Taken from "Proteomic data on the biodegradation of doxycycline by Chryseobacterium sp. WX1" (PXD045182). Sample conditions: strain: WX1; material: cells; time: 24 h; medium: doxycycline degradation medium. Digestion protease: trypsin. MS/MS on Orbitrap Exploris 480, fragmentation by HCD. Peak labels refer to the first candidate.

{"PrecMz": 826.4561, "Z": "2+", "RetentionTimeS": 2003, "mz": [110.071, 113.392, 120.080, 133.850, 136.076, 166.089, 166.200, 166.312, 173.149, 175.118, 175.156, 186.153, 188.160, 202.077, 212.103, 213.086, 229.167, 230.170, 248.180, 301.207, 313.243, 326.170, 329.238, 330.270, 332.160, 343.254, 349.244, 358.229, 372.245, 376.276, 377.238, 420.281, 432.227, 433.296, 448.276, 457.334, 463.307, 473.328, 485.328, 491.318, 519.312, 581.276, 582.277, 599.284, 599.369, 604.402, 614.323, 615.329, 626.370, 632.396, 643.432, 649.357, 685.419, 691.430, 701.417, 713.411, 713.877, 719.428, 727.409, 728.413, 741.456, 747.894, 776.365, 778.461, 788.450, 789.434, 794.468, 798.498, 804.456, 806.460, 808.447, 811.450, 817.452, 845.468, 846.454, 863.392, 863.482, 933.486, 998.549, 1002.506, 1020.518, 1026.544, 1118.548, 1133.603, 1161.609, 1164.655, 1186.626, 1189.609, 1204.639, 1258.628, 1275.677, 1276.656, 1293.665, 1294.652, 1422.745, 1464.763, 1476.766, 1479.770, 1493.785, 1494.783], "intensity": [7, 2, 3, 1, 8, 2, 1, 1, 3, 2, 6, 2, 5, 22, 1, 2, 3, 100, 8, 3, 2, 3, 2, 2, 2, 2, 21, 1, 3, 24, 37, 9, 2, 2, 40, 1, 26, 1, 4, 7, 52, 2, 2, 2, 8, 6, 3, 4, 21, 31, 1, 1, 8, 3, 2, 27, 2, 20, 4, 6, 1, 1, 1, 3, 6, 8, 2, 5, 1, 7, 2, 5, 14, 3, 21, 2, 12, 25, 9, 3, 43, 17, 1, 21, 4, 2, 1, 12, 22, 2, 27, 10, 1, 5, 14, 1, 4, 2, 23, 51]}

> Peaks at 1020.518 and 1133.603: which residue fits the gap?
The gap comes to 113.085. The residue that fits is leucine or isoleucine (L/I), residue mass 113.084.

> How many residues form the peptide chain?
Residue count: 11.

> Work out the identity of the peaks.
y1 376.276
y2 463.307
y3 626.370
y4 789.434
y5 846.454
y6 933.486
y7 1020.518
y8 1133.603
y9 1204.639
y10 1275.677
b1 377.238
b2 448.276
b3 519.312
b4 632.396
b5 719.428
b6 806.460
b7 863.482
b8 1026.544
b9 1189.609
y7-H2O 1002.506
y9-H2O 1186.626
b5-H2O 701.417
b6-H2O 788.450
b7-H2O 845.468
b10-H2O 1258.628
a1 349.244
a2 420.281
a3 491.318
a4 604.402
a5 691.430
a6 778.461
a8 998.549
a9 1161.609
p-H2O^2 817.452
F immonium 120.080
Y immonium 136.076
whole tag 230.170

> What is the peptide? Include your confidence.
1. (+229.16)-FAALSSGYYSK(+229.16) [99%]

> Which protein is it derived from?
Uncharacterized protein (EU348_05670, A0A411DK11, Chryseobacterium indologenes), residues 149 to 159.

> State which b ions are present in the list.
b1, b2, b3, b4, b5, b6, b7, b8 and b9.